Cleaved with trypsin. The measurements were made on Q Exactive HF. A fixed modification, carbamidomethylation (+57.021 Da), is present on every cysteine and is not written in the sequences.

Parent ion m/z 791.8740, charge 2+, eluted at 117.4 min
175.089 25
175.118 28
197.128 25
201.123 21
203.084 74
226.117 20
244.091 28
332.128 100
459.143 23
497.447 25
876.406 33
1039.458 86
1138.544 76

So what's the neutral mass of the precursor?
Evaluating 2 × (m/z − 1.00728) gives 1581.733 Da.

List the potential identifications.
AMEIVYSDQELER
Posterior probability: 99%
Other possibilities: none

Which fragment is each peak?
175.118 [y1] | 876.406 [y7] | 1039.458 [y8] | 1138.544 [y9] | 203.084 [b2] | 332.128 [b3] | 175.089 [a2] | 244.091 [internal DQ]

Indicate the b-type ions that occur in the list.
b2 and b3.

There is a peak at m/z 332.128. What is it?
The ion b3 gives the peak at m/z 332.128; it corresponds to the first 3 residues (AME), charge 1+.

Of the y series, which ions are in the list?
y1, y7, y8 and y9.